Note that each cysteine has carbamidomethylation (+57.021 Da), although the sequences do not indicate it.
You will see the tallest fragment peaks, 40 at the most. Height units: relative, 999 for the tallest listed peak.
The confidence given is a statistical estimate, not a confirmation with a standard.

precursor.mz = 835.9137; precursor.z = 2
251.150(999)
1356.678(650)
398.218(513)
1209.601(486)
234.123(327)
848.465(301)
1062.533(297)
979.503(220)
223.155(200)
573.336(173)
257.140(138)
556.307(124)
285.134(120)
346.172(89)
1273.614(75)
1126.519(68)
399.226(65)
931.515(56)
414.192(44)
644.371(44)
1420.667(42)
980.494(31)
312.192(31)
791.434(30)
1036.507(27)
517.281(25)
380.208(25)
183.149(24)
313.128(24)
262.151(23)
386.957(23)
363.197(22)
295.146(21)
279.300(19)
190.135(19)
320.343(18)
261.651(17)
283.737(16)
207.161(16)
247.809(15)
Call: LHFFM(ox)MGFAPLTSR, confident
Mods: oxidation on M5
Molecular formula: C78H115N19O18S2
Calculated monoisotopic mass: 1669.8109 Da
Precursor mass error: +1.2 ppm
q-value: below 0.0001
Measured neutral mass: 1669.813 Da
Residues whose order the peaks leave open: L1-H2, P10-L11, S13-R14
Peak identities: a2 at 223.155, b2 at 251.150, int(HF-CO) at 257.140, y2 at 262.151, int(HF) at 285.134, int(FF) at 295.146, int(PLT) at 312.192, y3-NH3 at 346.172, y3 at 363.197, b3-H2O at 380.208, b3 at 398.218, int(PLTS) at 399.226, y5-NH3 at 556.307, y5 at 573.336, y6 at 644.371, y7 at 791.434, y8 at 848.465, y9 at 979.503, y10-CH4SO at 1062.533, y10 at 1126.519, y11-CH4SO at 1209.601, y11 at 1273.614, y12-CH4SO at 1356.678, y12 at 1420.667

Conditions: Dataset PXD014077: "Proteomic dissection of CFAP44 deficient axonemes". The sample originates from Leishmania mexicana MHOM/GT/2001/U1103. Sample conditions: strain: MHOM/GT/2001/U1103 Cas9 T7; material: flagellar skeletons (axonemes) of promastigotes; genotype: parental (Cas9 T7); extract: detergent- and salt-insoluble flagellar skeleton fraction. Proteins were digested with trypsin. The peptide ions were fragmented by HCD; the mass spectrometer was Q Exactive.